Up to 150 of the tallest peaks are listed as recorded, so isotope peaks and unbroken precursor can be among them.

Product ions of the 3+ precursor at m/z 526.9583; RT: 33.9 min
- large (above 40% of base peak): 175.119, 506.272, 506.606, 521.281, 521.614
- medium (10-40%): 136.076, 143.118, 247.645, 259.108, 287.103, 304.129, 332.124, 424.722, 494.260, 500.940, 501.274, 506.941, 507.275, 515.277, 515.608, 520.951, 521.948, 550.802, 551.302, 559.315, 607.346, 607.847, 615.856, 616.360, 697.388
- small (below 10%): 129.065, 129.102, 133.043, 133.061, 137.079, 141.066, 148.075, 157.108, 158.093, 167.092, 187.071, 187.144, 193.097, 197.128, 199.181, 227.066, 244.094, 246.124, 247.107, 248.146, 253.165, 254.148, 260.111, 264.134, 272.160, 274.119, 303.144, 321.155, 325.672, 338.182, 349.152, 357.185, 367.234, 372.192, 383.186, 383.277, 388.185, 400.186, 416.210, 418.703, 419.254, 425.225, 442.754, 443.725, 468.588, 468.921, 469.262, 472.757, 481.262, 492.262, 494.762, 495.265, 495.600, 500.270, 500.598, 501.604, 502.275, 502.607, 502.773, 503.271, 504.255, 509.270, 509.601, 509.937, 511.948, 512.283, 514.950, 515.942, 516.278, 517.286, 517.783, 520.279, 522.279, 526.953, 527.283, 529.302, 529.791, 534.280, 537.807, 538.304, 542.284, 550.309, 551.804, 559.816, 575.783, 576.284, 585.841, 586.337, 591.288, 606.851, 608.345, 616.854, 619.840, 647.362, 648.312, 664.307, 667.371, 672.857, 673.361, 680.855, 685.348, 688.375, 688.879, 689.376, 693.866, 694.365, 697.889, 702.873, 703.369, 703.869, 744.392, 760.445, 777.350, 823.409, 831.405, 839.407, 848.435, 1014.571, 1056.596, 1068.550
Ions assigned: 521.281 is precursor-NH3+++, 521.614 is precursor-NH3+++ iso1, 175.119 is y(1), 550.802 is y(8)-NH3++, 615.856 is y(9)++, 247.645 is y(3)++, 136.076 is imm Y, 520.951 is precursor-H2O+++, 607.346 is y(9)-NH3++, 521.948 is precursor-NH3+++ iso2, 424.722 is y(6)++, 559.315 is y(8)++, 697.388 is y(10)++, 551.302 is y(8)-NH3++ iso1, 616.360 is y(9)++ iso1, 494.260 is y(7)-NH3++, 607.847 is y(9)-NH3++ iso1, 332.124 is b(2)-NH3, 559.816 is y(8)++ iso1, 697.889 is y(10)++ iso1, 522.279 is precursor-NH3+++ iso3, 158.093 is a(1), 248.146 is y(3)++ iso1, 694.365 is b(10)-NH3++, 321.155 is a(2), 688.879 is y(10)-NH3++, 534.280 is b(8)-H2O++, 157.108 is y(1)-H2O, 494.762 is y(7)-NH3++ iso1, 425.225 is y(6)++ iso1, 831.405 is y(6)-NH3, 606.851 is y(9)-H2O++, 550.309 is y(8)-H2O++, 551.804 is y(8)-NH3++ iso2, 1068.550 is b(8)-NH3, 693.866 is b(10)-H2O++, 848.435 is y(6), 416.210 is y(6)-NH3++, 608.345 is y(9)-NH3++ iso2, 689.376 is y(10)-NH3++ iso1, 527.283 is precursor+++ iso1, 702.873 is b(10)++, 383.277 is int(LLR), 526.953 is precursor+++, 137.079 is imm Y iso1, 349.152 is b(2)
Shortlist: {"[Carbamidomethyl]-QYLLRPQEYRR": "85%", "none of these": "15%"}
Modified residues: carbamidomethylation on the N-terminus
Theoretical neutral mass: 1577.8427 Da
Precursor mass error: +6.6 ppm
Bond coverage: 6 of 10
Protein match: Gamma-crystallin C (CRYGC, P07315)
Protein positions: 143-153
Organism: Homo sapiens
Stretches of unproven order: L4-R5, P6-E8, Y9-R10

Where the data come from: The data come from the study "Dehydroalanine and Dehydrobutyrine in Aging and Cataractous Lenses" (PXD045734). Derived from Homo sapiens. The sample: material: lens fiber cells; extract: urea-insoluble fraction; lens region: inner nucleus. The digest was prepared with trypsin. Instrument: Q Exactive; fragmentation: HCD.